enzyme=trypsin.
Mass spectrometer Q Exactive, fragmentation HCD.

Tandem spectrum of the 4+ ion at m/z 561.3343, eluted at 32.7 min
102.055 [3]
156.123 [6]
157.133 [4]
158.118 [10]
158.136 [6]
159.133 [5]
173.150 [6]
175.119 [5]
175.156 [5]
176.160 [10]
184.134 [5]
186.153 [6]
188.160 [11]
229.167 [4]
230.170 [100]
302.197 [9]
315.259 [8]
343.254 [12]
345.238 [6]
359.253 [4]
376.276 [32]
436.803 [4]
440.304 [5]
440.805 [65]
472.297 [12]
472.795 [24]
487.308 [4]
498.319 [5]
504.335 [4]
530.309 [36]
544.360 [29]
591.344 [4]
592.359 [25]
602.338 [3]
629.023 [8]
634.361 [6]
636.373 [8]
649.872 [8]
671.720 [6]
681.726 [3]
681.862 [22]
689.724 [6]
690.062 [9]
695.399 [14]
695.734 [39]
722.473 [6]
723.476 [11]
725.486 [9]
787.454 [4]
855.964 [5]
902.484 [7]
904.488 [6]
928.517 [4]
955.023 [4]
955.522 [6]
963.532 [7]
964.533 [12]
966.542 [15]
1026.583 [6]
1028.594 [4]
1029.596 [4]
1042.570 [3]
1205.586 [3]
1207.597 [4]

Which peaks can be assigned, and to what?
m/z 102.055: imm(E)
m/z 230.170: intact tag
m/z 315.259: a1
m/z 343.254: b1
m/z 359.253: y1-NH3
m/z 376.276: y1
m/z 440.805: y3^2
m/z 472.297: b2
m/z 472.795: b4^2
m/z 498.319: y4^2
m/z 530.309: b5^2
m/z 592.359: y6^2
m/z 602.338: EK(tmt)D internal
m/z 649.872: y7^2
m/z 681.862: b8^2

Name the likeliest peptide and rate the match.
(tmt)-LEK(tmt)DDSTDFK(tmt)K(tmt) [99%]

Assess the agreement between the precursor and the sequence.
m/z calculated: 561.3330. Resulting error: +2.4 ppm.

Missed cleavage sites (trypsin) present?
Cleavage did not occur after K3 and K10; the total is 2.